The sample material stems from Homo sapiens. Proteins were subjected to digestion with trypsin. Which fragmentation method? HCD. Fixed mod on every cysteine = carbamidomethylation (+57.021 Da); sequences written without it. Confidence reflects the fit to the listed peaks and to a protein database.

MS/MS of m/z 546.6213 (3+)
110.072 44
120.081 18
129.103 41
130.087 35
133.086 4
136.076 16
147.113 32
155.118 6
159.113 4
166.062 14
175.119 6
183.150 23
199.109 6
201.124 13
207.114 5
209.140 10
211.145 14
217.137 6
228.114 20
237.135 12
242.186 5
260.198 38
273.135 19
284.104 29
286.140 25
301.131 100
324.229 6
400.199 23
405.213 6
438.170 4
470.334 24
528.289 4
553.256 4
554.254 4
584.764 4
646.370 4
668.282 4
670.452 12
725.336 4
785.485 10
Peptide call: YHVMANHN[Deamidated]SLPILK
Estimated probability: 95%
Runners-up: YHVMAN[Deamidated]HNSLPILK (5%)
Too few site-determining ions to place the modification firmly.
Elemental formula: C74H116N20O20S; Monoisotopic mass: 1636.8395 Da; Matched intensity: 73%; Bonds covered: 7 of 13; Stretches of unproven order: Y1-H2, M4-H7, S9-L10, P11-I12
Peak labels (best match): y1 = 147.113, y2 = 260.198, y4 = 470.334, y6 = 670.452, y7 = 785.485, b2 = 301.131, b3 = 400.199, b10^2 = 584.764, y1-18 = 129.103, y1-17 = 130.087, y2-18 = 242.186, a2 = 273.135, internal LP-28 = 183.150, internal SL = 201.124, internal HV-28 = 209.140, internal LP = 211.145, internal HV = 237.135, internal LPI = 324.229, Imm-H = 110.072, Imm-Y = 136.076